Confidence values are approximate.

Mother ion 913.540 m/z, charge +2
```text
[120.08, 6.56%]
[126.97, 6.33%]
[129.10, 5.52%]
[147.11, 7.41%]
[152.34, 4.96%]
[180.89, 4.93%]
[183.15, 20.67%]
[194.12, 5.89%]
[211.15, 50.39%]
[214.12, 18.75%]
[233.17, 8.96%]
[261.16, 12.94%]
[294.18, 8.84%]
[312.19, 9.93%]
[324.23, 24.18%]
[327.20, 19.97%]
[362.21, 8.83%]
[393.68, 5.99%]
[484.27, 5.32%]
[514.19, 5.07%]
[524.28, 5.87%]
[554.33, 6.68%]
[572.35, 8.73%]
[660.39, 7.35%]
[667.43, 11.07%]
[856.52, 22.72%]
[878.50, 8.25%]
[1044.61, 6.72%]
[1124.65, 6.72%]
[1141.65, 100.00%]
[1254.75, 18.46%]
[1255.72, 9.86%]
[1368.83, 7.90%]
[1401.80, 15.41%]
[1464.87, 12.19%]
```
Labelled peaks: y_1 (147.11), y_6 (660.39), y_8 (856.52), y_10 (1044.61), y_11 (1141.65), y_12 (1254.75), y_14 (1464.87), b_2 (261.16), b_3 (362.21), b_5 (572.35), y_1-H2O (129.10), b_5-H2O (554.33), b_6-H2O (667.43), a_2 (233.17), internal PL-CO (183.15), internal PL (211.15), internal TPL-H2O (294.18), internal TPL (312.19), internal PLL (324.23), immonium F (120.08)
Peptide call: LFTPLLPSTPVGTIELK - firm
PTMs: none; Chemical formula: C87H144N18O24; Matched intensity: 73%; From protein: External NADH-ubiquinone oxidoreductase 1, mitochondrial (NDE1, P40215); Protein positions: 148-164; Neutral mass: 1825.065 Da; Peptide ends: one end was not made by the enzyme; Residues the ladder does not order: L1-F2, P4-L5, S8-T9, P10-V11, G12-L16

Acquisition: Organism of origin: Saccharomyces cerevisiae. Experimental condition: material: mitochondria; genotype: wild type; method: Orbitrap Exploris 480, DDA positive mode. Proteolytic enzyme: trypsin. The experiment used HCD for fragmentation.